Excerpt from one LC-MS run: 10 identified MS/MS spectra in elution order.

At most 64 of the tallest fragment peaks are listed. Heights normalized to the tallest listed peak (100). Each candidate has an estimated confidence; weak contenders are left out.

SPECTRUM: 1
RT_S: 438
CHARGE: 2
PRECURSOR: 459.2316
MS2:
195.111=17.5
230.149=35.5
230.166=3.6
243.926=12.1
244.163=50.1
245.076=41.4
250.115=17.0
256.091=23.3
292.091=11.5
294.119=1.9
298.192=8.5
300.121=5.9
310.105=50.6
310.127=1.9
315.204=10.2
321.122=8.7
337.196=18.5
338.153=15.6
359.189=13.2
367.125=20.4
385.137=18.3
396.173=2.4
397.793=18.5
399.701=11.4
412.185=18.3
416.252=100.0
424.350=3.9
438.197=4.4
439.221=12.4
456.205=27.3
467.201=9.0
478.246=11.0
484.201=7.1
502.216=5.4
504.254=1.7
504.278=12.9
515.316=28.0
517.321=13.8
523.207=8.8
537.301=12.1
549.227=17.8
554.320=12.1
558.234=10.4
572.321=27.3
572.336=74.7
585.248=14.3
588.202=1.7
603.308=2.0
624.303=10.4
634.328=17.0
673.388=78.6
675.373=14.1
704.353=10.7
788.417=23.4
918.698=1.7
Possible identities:
- EDTGVTAPK | 99%
Formula: C38H64N10O16
Backbone bonds with an ion: 7 of 8
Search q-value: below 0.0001
From protein: Tricalbin-1 (TCB1, Q12466)
Residues: 4-12
Organism: Saccharomyces cerevisiae
Neutral mass: 916.449 Da
Labelled peaks:
ion	m/z
y2	244.163
b2	245.076
y3	315.204
y7²⁺	337.196
b4-H2O	385.137
y4	416.252
b5-H2O	484.201
b5	502.216
y5	515.316
y6-H2O	554.320
y6	572.336
b6-H2O	585.248
y7	673.388
y8	788.417

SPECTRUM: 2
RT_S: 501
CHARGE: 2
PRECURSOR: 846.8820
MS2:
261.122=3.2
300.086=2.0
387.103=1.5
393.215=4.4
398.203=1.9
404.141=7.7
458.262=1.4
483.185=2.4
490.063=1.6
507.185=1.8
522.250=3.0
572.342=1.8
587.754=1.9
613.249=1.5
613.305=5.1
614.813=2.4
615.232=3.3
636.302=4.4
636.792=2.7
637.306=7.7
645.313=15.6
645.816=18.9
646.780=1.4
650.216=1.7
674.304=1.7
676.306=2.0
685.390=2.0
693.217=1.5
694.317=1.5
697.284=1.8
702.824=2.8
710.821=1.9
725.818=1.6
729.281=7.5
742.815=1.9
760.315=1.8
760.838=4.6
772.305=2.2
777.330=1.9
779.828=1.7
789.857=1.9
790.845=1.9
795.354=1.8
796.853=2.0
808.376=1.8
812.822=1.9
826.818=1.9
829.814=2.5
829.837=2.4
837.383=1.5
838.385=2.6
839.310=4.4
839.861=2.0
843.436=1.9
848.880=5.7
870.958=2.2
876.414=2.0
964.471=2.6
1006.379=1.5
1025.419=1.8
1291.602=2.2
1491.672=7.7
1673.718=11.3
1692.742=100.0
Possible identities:
- NSSDPNNQSLNEM[Oxidation]VK | 90%
Formula: C66H109N21O29S
Backbone bonds with an ion: 9 of 14
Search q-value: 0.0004
From protein: Nucleoporin NUP192 (NUP192, P47054)
Residues: 1654-1668
Organism: Saccharomyces cerevisiae
Neutral mass: 1691.749 Da
Labelled peaks:
ion	m/z
a3	261.122
y3	393.215
b4	404.141
y4-CH4SO	458.262
b5-H2O	483.185
y4	522.250
b6	615.232
y5	636.302
y11-NH3²⁺	636.792
y11²⁺	645.313
y11²⁺ isotope	645.816
y6-CH4SO	685.390
y12-NH3²⁺	694.317
y12²⁺	702.824
b7	729.281
y14²⁺	789.857
y8	964.471
y13	1491.672
precursor	1692.742

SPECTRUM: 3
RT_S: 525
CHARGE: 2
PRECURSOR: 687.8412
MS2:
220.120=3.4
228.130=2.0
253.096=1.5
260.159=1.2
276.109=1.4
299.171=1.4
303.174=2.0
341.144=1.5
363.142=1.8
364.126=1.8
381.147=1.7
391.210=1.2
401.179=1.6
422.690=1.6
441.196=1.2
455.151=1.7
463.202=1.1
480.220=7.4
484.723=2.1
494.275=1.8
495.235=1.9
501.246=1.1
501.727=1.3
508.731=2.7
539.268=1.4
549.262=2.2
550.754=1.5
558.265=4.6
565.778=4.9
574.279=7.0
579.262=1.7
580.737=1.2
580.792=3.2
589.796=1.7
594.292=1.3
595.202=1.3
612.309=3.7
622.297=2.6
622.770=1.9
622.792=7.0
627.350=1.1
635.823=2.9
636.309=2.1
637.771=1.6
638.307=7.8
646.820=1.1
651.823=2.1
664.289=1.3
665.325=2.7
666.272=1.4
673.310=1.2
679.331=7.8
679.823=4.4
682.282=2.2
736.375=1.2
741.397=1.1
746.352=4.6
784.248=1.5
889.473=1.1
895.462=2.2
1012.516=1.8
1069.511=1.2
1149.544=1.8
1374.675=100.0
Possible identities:
- VQHDPSVHTNQL | 99%
Formula: C58H91N19O20
Backbone bonds with an ion: 7 of 11
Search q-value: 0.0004
From protein: NAD-dependent malic enzyme, mitochondrial (MAE1, P36013)
Residues: 658-669
Organism: Saccharomyces cerevisiae
Neutral mass: 1373.668 Da
Labelled peaks:
ion	m/z
b2	228.130
y2	260.159
b4	480.220
b9²⁺	501.246
b10-H2O²⁺	549.262
b10²⁺	558.265
y10²⁺	574.279
y5-H2O	594.292
y5	612.309
b11²⁺	622.297
PSVHTN internal	636.309
y11²⁺	638.307
precursor-NH3²⁺	679.331
b7-NH3	746.352
y8	895.462
precursor	1374.675

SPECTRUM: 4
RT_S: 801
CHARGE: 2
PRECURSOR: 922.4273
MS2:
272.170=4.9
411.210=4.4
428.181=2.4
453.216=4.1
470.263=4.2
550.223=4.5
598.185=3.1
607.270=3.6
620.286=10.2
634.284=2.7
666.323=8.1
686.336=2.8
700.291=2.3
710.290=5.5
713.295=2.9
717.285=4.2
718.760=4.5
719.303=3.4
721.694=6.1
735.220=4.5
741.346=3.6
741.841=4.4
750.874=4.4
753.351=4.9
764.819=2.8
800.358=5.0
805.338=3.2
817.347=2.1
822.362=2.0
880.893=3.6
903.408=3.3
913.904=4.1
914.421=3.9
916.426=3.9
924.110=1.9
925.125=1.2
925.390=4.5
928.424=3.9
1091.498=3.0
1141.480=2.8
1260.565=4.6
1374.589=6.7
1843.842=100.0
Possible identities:
- LGAEVDTNQYSVNDYR | 90%
Formula: C78H118N22O30
Backbone bonds with an ion: 6 of 15
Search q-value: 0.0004
From protein: ER-derived vesicles protein ERV41 (ERV41, Q04651)
Residues: 248-263
Organism: Saccharomyces cerevisiae
Neutral mass: 1842.840 Da
Labelled peaks:
ion	m/z
y3	453.216
b5	470.263
y4-NH3	550.223
y5	666.323
b7	686.336
y6	753.351
precursor-NH3²⁺	913.904
y7	916.426
b9	928.424
b10	1091.498
y9-NH3	1141.480
b12-NH3	1260.565
y11	1374.589
precursor	1843.842

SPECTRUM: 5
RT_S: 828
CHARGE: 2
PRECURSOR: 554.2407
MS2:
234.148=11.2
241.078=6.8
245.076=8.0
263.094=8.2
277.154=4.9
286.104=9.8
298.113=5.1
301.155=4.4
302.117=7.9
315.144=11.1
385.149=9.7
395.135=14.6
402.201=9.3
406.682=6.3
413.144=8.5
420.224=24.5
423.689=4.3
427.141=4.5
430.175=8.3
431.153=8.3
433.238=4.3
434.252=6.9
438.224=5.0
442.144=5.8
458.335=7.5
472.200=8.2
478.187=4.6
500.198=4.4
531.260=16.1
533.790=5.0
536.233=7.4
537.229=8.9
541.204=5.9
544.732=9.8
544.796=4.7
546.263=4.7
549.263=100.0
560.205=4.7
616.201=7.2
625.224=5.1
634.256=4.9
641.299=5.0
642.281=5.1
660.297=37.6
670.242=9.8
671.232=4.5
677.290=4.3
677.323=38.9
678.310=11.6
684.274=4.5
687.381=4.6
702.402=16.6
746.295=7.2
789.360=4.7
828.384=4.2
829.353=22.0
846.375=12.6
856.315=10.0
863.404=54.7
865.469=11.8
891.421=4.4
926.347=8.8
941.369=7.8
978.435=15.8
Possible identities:
- EDWQEWSK | 99%
Formula: C50H66N12O17
Backbone bonds with an ion: 6 of 7
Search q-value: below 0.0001
From protein: Serine/threonine-protein kinase TOR1 (TOR1, P35169)
Residues: 1231-1238
Organism: Saccharomyces cerevisiae
Neutral mass: 1106.467 Da
Labelled peaks:
ion	m/z
y2	234.148
b2	245.076
WQ internal	315.144
b3-H2O	413.144
y3	420.224
y6-NH3²⁺	423.689
DWQ internal	430.175
b3	431.153
y4-H2O	531.260
b4-H2O	541.204
y4	549.263
y5-NH3	660.297
b5-H2O	670.242
b5-NH3	671.232
y5	677.323
y6-NH3	846.375
b6-H2O	856.315
y6	863.404
y7	978.435

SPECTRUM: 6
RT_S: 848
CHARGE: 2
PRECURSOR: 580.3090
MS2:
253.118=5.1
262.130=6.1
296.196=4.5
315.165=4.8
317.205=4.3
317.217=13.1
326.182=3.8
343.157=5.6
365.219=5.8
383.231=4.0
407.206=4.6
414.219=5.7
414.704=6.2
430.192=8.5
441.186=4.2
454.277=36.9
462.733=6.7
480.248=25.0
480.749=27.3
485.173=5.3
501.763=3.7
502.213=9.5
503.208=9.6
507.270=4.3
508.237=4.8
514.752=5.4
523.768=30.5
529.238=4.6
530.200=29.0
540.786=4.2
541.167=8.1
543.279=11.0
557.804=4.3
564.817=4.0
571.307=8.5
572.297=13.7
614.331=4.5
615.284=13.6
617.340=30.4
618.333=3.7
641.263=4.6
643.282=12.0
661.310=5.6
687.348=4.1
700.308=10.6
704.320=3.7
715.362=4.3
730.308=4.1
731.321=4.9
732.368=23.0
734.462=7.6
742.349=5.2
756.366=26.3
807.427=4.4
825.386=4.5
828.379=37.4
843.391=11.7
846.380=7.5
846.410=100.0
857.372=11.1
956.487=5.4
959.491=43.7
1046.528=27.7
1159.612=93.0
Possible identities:
- LSINDYHLGK | 99%
Formula: C52H82N14O16
Backbone bonds with an ion: 8 of 9
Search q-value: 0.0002
From protein: Vacuolar protein sorting-associated protein 41 (VPS41, P38959)
Residues: 469-478
Organism: Saccharomyces cerevisiae
Neutral mass: 1158.603 Da
Labelled peaks:
ion	m/z
b3-H2O	296.196
SIN internal	315.165
y3	317.217
y7-H2O²⁺	414.704
SIND internal	430.192
y4	454.277
y8²⁺	480.248
y8²⁺ isotope	480.749
y9²⁺	523.768
DYHL internal	529.238
NDYH internal	530.200
b5	543.279
precursor-H2O²⁺	571.307
y5	617.340
y6	732.368
b7-H2O	825.386
b7	843.391
y7	846.410
b8	956.487
y8	959.491
y9	1046.528
precursor	1159.612

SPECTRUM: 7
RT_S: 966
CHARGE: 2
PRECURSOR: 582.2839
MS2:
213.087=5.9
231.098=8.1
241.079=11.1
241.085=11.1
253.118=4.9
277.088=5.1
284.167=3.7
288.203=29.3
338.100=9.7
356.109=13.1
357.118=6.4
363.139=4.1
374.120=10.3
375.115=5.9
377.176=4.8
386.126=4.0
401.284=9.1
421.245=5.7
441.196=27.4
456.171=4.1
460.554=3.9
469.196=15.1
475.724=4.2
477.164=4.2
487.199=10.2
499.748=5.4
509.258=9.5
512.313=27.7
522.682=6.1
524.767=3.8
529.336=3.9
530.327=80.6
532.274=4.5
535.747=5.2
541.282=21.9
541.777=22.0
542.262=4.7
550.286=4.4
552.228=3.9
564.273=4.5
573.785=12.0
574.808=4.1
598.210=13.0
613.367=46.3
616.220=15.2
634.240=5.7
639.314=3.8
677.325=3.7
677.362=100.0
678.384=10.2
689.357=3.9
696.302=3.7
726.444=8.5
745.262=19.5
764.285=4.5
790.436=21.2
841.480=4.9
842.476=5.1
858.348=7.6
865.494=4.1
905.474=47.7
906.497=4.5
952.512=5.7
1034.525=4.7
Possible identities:
- EEDLM[Oxidation]EIIR | 99%
Formula: C48H82N12O19S
Backbone bonds with an ion: 7 of 8
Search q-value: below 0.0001
From protein: Uncharacterized protein YJL132W (YJL132W, P47014)
Residues: 194-202
Organism: Saccharomyces cerevisiae
Neutral mass: 1162.553 Da
Labelled peaks:
ion	m/z
a2	231.098
b2-H2O	241.079
y2	288.203
b3-H2O	356.109
b3	374.120
y3	401.284
b4-H2O	469.196
b4	487.199
y8-NH3²⁺	509.258
y4-H2O	512.313
y4	530.327
precursor-CH4SO²⁺	550.286
y5-CH4SO	613.367
b5-H2O	616.220
b5	634.240
y5	677.362
y6-CH4SO	726.444
b6-H2O	745.262
y6	790.436
y7-CH4SO	841.480
b7-H2O	858.348
y7	905.474
y8	1034.525

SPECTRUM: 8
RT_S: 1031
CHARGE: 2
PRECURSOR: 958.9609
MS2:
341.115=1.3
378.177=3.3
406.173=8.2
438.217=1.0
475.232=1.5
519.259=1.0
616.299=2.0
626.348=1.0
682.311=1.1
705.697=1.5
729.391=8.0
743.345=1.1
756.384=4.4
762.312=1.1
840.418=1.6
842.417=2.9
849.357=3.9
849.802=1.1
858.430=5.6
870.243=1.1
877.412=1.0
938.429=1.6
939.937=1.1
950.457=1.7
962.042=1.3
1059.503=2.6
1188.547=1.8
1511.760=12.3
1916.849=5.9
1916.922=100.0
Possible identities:
- YGNAPLLEPISEDQNEK | 90%
Formula: C83H129N21O31
Backbone bonds with an ion: 6 of 16
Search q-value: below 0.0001
From protein: Phosphatidylinositol transfer protein PDR17 (PDR17, P53844)
Residues: 33-49
Organism: Saccharomyces cerevisiae
Neutral mass: 1915.907 Da
Labelled peaks:
ion	m/z
a4	378.177
b4	406.173
b6	616.299
b7	729.391
y13²⁺	756.384
y6	762.312
b8-H2O	840.418
y7	849.357
b8	858.430
precursor-NH3²⁺	950.457
y9	1059.503
y10	1188.547
y13	1511.760
precursor	1916.922

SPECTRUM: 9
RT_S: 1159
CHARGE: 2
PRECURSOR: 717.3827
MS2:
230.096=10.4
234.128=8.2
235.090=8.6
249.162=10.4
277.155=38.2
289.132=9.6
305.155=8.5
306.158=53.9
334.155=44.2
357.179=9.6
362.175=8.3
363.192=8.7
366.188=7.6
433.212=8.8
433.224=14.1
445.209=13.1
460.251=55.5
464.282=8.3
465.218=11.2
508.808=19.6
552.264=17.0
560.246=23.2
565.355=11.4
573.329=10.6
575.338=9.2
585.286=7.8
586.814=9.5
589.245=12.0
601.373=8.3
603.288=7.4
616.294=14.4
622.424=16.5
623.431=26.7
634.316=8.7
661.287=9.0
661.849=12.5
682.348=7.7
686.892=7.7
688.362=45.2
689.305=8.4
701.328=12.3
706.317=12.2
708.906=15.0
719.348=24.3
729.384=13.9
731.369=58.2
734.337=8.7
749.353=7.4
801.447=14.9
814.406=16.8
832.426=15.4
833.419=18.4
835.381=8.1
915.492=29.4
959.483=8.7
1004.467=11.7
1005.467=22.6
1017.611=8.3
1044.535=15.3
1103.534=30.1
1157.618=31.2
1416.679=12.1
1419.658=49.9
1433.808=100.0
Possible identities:
- LYLENLDIPSTR | 99%
Formula: C64H104N16O21
Backbone bonds with an ion: 7 of 11
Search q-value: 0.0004
From protein: Vacuolar morphogenesis protein 6 (VAM6, Q07468)
Residues: 782-793
Organism: Saccharomyces cerevisiae
Neutral mass: 1432.751 Da
Labelled peaks:
ion	m/z
a2	249.162
b2	277.155
LEN internal	357.179
y4	460.251
y5	573.329
b5-NH3	616.294
y6	688.362
b6-NH3	729.384
y7	801.447
y8	915.492
y9	1044.535
y10	1157.618

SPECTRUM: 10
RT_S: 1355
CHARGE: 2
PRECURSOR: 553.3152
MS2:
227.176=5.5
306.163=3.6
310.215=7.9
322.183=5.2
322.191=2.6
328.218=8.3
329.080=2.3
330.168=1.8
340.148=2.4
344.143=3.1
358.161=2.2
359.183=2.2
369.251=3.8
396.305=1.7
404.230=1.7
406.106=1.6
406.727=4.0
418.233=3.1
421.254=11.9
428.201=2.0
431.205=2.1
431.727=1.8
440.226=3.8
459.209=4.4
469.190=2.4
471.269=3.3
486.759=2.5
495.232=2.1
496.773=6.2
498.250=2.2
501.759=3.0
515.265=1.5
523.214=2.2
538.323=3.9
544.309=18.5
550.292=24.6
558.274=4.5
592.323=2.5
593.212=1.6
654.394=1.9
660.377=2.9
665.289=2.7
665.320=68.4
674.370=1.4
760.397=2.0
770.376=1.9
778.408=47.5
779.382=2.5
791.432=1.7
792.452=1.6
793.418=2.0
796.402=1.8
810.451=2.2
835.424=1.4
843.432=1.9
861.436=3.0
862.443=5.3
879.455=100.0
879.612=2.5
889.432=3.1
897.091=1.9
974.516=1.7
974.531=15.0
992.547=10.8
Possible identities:
- LLTLDEVFR | 99%
Formula: C51H84N12O15
Backbone bonds with an ion: 7 of 8
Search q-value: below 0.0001
From protein: AMP deaminase (AMD1, P15274)
Residues: 397-405
Organism: Saccharomyces cerevisiae
Neutral mass: 1104.616 Da
Labelled peaks:
ion	m/z
b2	227.176
b3-H2O	310.215
y2	322.191
b3	328.218
LDE-H2O internal	340.148
DEV internal	344.143
LDE internal	358.161
y3-NH3	404.230
y3	421.254
y7-NH3²⁺	431.727
y7²⁺	440.226
TLDE internal	459.209
y8²⁺	496.773
b5-H2O	538.323
precursor-H2O²⁺	544.309
y4	550.292
y5	665.320
y6-H2O	760.397
y6	778.408
y7-H2O	861.436
y7-NH3	862.443
y7	879.455
y8-H2O	974.531
y8	992.547

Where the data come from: Species sampled: Saccharomyces cerevisiae. Protease for the digest: trypsin. MS instrument: timsTOF Pro.